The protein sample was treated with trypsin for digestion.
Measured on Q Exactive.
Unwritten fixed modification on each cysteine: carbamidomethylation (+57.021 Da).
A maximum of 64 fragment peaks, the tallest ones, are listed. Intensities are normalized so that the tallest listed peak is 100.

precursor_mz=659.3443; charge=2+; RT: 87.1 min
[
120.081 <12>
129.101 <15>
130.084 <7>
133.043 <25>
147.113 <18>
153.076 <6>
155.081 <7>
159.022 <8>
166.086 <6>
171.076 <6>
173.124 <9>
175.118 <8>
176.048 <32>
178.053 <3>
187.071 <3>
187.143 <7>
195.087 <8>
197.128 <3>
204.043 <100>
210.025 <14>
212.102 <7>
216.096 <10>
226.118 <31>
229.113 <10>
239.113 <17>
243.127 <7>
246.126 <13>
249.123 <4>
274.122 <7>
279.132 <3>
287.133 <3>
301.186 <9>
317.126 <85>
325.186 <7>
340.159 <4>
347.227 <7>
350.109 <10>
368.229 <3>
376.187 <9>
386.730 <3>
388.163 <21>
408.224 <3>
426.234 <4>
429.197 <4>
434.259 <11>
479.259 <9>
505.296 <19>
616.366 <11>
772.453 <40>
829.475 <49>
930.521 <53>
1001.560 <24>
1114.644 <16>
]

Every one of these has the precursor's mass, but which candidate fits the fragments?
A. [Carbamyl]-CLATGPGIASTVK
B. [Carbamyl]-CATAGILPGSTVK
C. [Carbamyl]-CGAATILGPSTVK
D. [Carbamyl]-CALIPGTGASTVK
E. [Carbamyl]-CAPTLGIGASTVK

(A)
Matches among the b and y ions: 13 for A, 5 for B, 5 for C, 8 for D and 6 for E.

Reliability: 90%
Ions assigned: {"204.043": "b1", "317.126": "b2", "930.521": "y10", "829.475": "y9", "772.453": "y8", "176.048": "a1", "133.043": "Imm-C(cam)", "1001.560": "y11", "388.163": "b3", "505.296": "y5", "147.113": "y1", "1114.644": "y12", "129.101": "y1-H2O", "434.259": "y4", "347.227": "y3", "130.084": "y1-NH3", "325.186": "int GPGI", "212.102": "int GPG", "155.081": "int GP", "426.234": "int PGIAS", "386.730": "y8^2"}